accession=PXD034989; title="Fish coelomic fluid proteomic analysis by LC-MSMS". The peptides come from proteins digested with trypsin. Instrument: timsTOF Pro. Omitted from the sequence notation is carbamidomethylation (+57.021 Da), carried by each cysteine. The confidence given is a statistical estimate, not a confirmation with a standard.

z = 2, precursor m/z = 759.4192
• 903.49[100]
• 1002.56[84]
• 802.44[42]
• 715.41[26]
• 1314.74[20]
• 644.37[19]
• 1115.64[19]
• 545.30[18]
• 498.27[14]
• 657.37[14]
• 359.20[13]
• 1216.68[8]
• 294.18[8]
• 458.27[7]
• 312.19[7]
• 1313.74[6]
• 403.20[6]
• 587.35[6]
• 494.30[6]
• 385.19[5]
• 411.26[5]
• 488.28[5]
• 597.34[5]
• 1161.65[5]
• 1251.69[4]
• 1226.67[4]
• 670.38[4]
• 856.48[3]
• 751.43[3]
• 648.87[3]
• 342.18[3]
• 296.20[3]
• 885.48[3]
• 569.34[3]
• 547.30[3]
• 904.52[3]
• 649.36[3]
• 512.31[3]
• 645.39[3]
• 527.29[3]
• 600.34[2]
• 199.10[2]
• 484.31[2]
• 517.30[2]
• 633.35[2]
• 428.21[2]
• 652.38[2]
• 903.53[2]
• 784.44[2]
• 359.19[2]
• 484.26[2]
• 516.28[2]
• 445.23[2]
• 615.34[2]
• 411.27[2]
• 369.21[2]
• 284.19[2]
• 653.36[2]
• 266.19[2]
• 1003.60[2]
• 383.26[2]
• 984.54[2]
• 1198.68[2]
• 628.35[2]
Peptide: GFPTIVTSAVSVPSR (99%)
PTMs: none
Chemical formula: C68H112N18O21
Calculated monoisotopic mass: 1516.8249 Da
Mass error: -0.7 ppm
Share of listed intensity explained: 80%
Cleavages seen: 11 of 14
Observed mass: 1516.824 Da
Fragment assignments:
• 903.49[100] <y(9)>
• 1002.56[84] <y(10)>
• 802.44[42] <y(8)>
• 715.41[26] <y(7)>
• 1314.74[20] <unknown>
• 644.37[19] <y(6)>
• 1115.64[19] <y(11)>
• 545.30[18] <y(5)>
• 498.27[14] <b(5)-18>
• 657.37[14] <y(13)^2+>
• 359.20[13] <y(3)>
• 1216.68[8] <y(12)>
• 294.18[8] <internal PTI-18>
• 458.27[7] <y(4)>
• 312.19[7] <internal PTI>
• 1313.74[6] <y(13)>
• 403.20[6] <b(4)>
• 587.35[6] <a(6)>
• 494.30[6] <unknown>
• 385.19[5] <b(4)-18>
• 411.26[5] <internal PTIV>
• 488.28[5] <a(5)>
• 597.34[5] <b(6)-18>
• 1161.65[5] <unknown>
• 1251.69[4] <unknown>
• 1226.67[4] <unknown>
• 670.38[4] <unknown>
• 856.48[3] <unknown>
• 751.43[3] <unknown>
• 648.87[3] <unknown>
• 342.18[3] <y(3)-17>
• 296.20[3] <unknown>
• 885.48[3] <y(9)-18>
• 569.34[3] <unknown>
• 547.30[3] <unknown>
• 904.52[3] <unknown>
• 649.36[3] <unknown>
• 512.31[3] <internal PTIVT>
• 645.39[3] <unknown>
• 527.29[3] <y(5)-18>
• 600.34[2] <unknown>
• 199.10[2] <unknown>
• 484.31[2] <unknown>
• 517.30[2] <unknown>
• 633.35[2] <unknown>
• 428.21[2] <unknown>
• 652.38[2] <unknown>
• 903.53[2] <unknown>
• 784.44[2] <unknown>
• 359.19[2] <unknown>
• 484.26[2] <unknown>
• 516.28[2] <b(5)>
• 445.23[2] <unknown>
• 615.34[2] <b(6)>
• 411.27[2] <unknown>
• 369.21[2] <unknown>
• 284.19[2] <unknown>
• 653.36[2] <unknown>
• 266.19[2] <unknown>
• 1003.60[2] <unknown>
• 383.26[2] <unknown>
• 984.54[2] <y(10)-18>
• 1198.68[2] <y(12)-18>
• 628.35[2] <unknown>